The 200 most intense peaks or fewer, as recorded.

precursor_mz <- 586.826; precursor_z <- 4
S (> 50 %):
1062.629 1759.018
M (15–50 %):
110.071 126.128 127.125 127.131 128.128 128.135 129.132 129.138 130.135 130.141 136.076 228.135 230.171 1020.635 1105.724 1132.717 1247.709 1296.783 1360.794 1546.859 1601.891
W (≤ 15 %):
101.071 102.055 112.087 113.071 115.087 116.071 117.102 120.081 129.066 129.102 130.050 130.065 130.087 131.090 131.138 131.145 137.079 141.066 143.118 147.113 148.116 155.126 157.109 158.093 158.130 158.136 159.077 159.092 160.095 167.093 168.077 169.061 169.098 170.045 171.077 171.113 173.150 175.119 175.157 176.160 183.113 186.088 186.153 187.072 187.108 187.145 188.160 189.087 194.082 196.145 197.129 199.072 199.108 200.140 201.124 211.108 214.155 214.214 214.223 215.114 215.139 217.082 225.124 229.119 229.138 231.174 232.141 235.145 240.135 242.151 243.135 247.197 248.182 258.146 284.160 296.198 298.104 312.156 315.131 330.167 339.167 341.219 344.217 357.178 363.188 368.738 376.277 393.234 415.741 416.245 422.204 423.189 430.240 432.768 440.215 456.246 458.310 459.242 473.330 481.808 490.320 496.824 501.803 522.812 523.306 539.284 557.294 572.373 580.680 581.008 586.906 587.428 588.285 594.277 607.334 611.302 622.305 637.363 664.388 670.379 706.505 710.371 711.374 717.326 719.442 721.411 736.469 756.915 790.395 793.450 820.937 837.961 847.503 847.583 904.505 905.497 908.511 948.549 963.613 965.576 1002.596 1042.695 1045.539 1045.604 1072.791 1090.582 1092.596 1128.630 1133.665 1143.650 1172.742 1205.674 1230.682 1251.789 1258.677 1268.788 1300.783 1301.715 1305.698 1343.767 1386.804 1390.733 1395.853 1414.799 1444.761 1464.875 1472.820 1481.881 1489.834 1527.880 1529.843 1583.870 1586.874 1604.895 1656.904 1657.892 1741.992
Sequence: VQLDTIQGELNAPTQFK[+229.1629]GR
Confidence in the match: very strong, 99%
Elemental formula: C100[13C]4H171N28[15N]O32; Matched intensity: 47%; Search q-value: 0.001; Protein's organism: Homo sapiens; Neutral mass: 2343.275 Da
Peak assignments:
1062.63: y7
129.13: tag reporter
128.13: tag reporter
127.13: tag reporter
230.17: tag ion
1247.71: y9
127.13: tag reporter
126.13: tag reporter
228.14: b2
130.14: tag reporter
129.14: tag reporter
130.14: tag reporter
128.14: tag reporter
1546.86: y12
1360.79: y10
1133.67: y8
175.12: y1
102.06: imm. E
101.07: imm. Q
330.17: internal LDT
312.16: internal LDT-H2O
557.29: b5
158.09: y1-NH3
211.11: b2-NH3
965.58: y6
1230.68: y9-NH3
539.28: b5-H2O
1529.84: y12-NH3
120.08: imm. F
523.31: y7-NH3++
232.14: y2
341.22: b3
1489.83: y11
357.18: internal QLD
315.13: internal QGE
1656.90: y13-H2O
112.09: imm. R-NH3
1343.77: y10-NH3
231.17: tag ion isotope
1045.60: y7-NH3
229.14: b2 isotope
837.96: y13++
432.77: y5++
200.14: a2
368.74: y4++
456.25: b4
131.15: tag reporter
719.44: y4-NH3
1472.82: y11-NH3
670.38: b6
572.37: y3-NH3
847.50: y5-NH3
736.47: y4
948.55: y6-NH3
215.11: y2-NH3
131.14: tag reporter
157.11: y1-H2O
522.81: y7-H2O++

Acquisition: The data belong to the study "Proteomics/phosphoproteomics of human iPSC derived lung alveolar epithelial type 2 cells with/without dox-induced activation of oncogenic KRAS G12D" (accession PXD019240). Species of origin: Homo sapiens. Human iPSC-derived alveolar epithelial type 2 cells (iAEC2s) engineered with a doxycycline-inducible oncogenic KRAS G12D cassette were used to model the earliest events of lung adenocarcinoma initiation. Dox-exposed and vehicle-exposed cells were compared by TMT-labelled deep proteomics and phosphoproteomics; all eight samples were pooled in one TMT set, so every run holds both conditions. The sample: strain: iPSC line with NKX2-1 GFP and SFTPC tdTomato reporters; material: iPSC-derived alveolar epithelial type 2 cells; genotype: doxycycline-inducible KRAS G12D in AAVS1; extract: whole proteome; tmt mix: doxycycline vs vehicle. The peptides come from proteins digested with trypsin. Instrument | Q Exactive HF-X. The peak lists were processed by MaxQuant, which moves fragments of known charge to their 1+ m/z.